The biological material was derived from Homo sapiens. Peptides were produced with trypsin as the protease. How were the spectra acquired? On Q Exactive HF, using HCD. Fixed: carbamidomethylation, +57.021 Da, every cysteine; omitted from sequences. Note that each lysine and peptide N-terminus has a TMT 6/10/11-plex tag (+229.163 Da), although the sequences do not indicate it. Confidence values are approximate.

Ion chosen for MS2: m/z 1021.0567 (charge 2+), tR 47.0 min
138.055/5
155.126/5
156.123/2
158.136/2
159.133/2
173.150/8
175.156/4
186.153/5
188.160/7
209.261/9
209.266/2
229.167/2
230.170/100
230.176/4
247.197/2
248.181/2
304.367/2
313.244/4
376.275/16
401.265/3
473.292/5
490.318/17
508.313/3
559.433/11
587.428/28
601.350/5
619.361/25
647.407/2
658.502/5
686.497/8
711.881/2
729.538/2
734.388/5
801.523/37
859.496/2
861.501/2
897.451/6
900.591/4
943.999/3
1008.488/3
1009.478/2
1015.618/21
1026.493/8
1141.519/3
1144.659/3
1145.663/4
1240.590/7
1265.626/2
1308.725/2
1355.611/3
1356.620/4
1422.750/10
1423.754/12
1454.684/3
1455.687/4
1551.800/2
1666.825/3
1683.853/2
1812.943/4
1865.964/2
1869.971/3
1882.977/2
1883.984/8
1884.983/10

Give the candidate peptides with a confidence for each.
KVDVDEYDENK
ID confidence: 0.99

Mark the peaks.
- whole tag, 230.17
- y1, 376.28
- y2-NH3, 473.29
- y2, 490.32
- b5 2+, 508.31
- a1, 559.43
- b1, 587.43
- y3-H2O, 601.35
- y3, 619.36
- a2, 658.50
- b2, 686.50
- b8 2+, 711.88
- y4, 734.39
- b3, 801.52
- y5, 897.45
- b4, 900.59
- y6-H2O, 1008.49
- b5, 1015.62
- y6, 1026.49
- y7, 1141.52
- b6, 1144.66
- b6 isotope, 1145.66
- y8, 1240.59
- y9, 1355.61
- y9 isotope, 1356.62
- b8, 1422.75
- b8 isotope, 1423.75
- y10, 1454.68
- y10 isotope, 1455.69
- b9, 1551.80

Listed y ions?
y1, y2, y3, y4, y5, y6, y7, y8, y9 and y10.